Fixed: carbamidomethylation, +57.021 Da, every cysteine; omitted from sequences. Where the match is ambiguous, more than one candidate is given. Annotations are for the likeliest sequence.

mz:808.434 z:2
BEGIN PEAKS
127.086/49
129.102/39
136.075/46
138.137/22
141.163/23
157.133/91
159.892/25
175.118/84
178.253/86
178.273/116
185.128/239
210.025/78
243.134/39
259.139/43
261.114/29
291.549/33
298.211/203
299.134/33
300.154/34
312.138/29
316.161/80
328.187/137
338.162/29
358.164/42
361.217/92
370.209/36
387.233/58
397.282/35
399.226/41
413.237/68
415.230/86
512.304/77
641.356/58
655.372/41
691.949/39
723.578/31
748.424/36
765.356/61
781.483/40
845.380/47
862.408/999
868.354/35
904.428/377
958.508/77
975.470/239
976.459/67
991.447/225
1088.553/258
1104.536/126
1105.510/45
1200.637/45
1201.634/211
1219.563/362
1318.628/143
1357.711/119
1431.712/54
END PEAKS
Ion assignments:
175.118 y1 +R
904.428 y7
975.470 y8 +A
1088.553 y9 +L
1201.634 y10 +I
1357.711 y12 +GV
259.139 b2 +[+43.0058]-SK
316.161 b3 +G
415.230 b4 +V
299.134 b3-17
387.233 a4
298.211 int. ILA
397.282 int. VILA
136.075 imm. Y
ID: [+43.0058]-SKGVILAPYGPEWR
Confidence: 45%
Close rivals: SK[+43.0058]GVILAPYGPEWR, 40%
Taxon: Mus musculus
Measured neutral mass: 1614.853 Da

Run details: This sample is of Mus musculus origin. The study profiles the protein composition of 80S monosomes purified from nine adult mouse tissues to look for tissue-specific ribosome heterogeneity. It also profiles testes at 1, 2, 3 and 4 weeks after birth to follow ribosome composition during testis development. Sample conditions: material: liver; time: adult; extract: 80S ribosome (monosome) proteins. Enzyme used for proteolysis: trypsin. The mass spectrometer used was Orbitrap Fusion Lumos, with HCD as the fragmentation method.